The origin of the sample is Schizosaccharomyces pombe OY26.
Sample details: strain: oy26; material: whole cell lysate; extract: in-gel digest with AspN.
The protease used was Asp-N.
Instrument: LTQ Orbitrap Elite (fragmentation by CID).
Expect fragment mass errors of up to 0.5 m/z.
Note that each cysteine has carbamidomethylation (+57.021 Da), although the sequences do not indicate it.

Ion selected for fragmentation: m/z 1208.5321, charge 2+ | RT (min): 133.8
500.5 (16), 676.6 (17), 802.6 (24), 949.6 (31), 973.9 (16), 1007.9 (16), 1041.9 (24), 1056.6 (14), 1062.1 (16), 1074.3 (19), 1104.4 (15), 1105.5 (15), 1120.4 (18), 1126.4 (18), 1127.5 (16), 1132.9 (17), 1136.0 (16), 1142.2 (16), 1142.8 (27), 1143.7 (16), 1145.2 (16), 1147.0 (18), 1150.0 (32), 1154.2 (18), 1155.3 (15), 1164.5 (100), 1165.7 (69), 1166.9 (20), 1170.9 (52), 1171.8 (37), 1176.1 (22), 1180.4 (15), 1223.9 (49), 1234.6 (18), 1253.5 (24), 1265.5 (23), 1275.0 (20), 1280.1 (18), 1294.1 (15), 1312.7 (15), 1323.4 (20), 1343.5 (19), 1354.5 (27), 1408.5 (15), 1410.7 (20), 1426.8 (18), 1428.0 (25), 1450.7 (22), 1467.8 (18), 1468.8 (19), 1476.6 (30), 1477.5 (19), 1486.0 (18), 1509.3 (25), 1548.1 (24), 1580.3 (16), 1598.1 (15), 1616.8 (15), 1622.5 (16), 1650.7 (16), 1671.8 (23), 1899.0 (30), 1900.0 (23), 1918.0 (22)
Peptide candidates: {"DLSALGGMGGMDFSQFGNLGGAGAGE": 0.90}
Modifications: none; Formula: C101H154N28O37S2; Backbone bonds with an ion: 5 of 25; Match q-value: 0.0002; Protein match: Protein wos2 (wos2, Q11118); Residues: 139-164; Species: Schizosaccharomyces pombe; Order not shown by the fragments: D1-L5, G6-M11, D12-F13, S14-Q15, F16-L19, G20-E26
Annotated peaks: y11 949.6; y13 1164.5; y15 1426.8; b5 500.5; b15 1467.8; b19 1899.0; b13-H2O 1234.6; b15-NH3 1450.7; y10 or b9 802.6; y18 or b17 1671.8; y13 iso1 1165.7; b15 iso1 1468.8; b19 iso1 1900.0